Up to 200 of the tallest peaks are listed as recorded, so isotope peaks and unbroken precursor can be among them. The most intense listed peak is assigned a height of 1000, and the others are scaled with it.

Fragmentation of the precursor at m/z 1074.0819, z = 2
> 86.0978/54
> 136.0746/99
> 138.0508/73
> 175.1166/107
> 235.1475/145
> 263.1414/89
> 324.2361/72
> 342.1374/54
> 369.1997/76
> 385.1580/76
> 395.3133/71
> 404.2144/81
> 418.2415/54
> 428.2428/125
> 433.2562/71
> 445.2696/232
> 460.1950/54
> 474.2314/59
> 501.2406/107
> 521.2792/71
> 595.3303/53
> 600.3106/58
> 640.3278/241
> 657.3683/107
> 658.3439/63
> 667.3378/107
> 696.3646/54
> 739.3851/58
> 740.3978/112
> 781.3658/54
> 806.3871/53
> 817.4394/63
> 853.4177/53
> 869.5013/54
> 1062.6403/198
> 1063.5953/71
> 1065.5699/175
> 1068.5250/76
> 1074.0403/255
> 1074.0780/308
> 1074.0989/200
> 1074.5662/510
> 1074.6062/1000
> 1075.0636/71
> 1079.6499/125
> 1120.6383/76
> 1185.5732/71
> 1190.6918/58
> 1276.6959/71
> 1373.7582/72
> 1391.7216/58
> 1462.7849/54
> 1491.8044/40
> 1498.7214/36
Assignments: y1 +R 175.1166 | y3 +NR 445.2696 | y7 869.5013 | y9 +PL 1079.6499 | b2 +VY 263.1414 | b4 +IG 433.2562 | b6 +SF 667.3378 | b7 +W 853.4177 | b9 +SQ 1068.5250 | b12 +PLL 1391.7216 | y3-NH3 428.2428 | y5-NH3 640.3278 | y6-NH3 739.3851 | y10-NH3 1190.6918 | y11-H2O 1276.6959 | y12-H2O 1462.7849 | b12-H2O 1373.7582 | a2 235.1475 | p-NH3++ 1065.5699 | p++ 1074.0780 | imm. L/I 86.0978 | imm. Y 136.0746
Putative IDs:
- VYIGSFWSQPLLVPDNRR	0.90
Mods: none; Cleavages seen: 9 of 17; Species: Homo sapiens; Precursor neutral mass: 2146.149 Da; Order not fixed by the main ion series: V1-Y2, I3-G4, S5-F6, S8-Q9, P10-L11, V13-D15, N16-R17

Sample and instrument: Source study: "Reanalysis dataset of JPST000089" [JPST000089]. Species of origin: Homo sapiens. Sample details: strain: TIG-120; material: dermal fibroblast cells. The proteins underwent trypsin digestion. The peptides were measured on TripleTOF 5600.